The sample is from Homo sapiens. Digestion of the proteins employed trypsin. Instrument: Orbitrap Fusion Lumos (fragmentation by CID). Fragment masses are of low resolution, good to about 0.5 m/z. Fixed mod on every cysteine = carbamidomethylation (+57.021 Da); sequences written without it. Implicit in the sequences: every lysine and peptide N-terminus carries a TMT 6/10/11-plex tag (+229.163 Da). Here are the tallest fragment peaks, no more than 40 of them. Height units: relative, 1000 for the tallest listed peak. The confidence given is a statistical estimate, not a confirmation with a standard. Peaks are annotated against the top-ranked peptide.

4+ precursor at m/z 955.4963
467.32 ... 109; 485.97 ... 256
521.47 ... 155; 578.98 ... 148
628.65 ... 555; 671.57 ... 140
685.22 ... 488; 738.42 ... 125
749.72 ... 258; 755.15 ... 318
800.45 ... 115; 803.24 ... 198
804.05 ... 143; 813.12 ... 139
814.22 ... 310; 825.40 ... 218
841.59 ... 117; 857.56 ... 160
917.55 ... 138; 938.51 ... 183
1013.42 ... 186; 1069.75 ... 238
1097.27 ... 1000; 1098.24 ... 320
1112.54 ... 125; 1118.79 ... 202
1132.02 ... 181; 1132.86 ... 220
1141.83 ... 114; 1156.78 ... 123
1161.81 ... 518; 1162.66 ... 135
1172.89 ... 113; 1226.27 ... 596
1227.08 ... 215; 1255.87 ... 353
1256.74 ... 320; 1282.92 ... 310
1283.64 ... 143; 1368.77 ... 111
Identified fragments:
| m/z | ion |
|---|---|
| 467.32 | y3 |
| 738.42 | y6 |
| 825.40 | y7 |
| 938.51 | y8 |
| 813.12 | y16²⁺ |
| 841.59 | y17²⁺ |
| 1097.27 | y22²⁺ |
| 1161.81 | y23²⁺ |
| 1226.27 | y24²⁺ |
| 1282.92 | y25²⁺ |
| 671.57 | b5 |
| 800.45 | b6 |
| 857.56 | b7 |
| 485.97 | b8²⁺ |
| 521.47 | b9²⁺ |
| 1156.78 | b10 |
| 578.98 | b10²⁺ |
| 1255.87 | b11 |
| 628.65 | b11²⁺ |
| 1368.77 | b12 |
| 749.72 | b13²⁺ |
| 814.22 | b14²⁺ |
| 1013.42 | b18²⁺ |
| 1069.75 | b19²⁺ |
| 1141.83 | b21²⁺ |
| 1132.86 | b21-H2O²⁺ |
| 685.22 | b12²⁺ or y13²⁺ |
| 1256.74 | b11 iso1 |
ID: AASLVEGLADVLEEPGMLLGSPAGSSSILSDGVYER (0.90)
Mods: only the fixed ones | Molecular formula: C163[13C]4H273N40[15N]O58S | Calculated monoisotopic mass: 3817.9498 Da | Intensity explained: 77% | Bonds covered: 18 of 35 | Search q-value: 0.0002 | Observed mass: 3817.956 Da | Stretches of unproven order: A1-V5, P15-L18, P22-I28, D31-V33, Y34-R36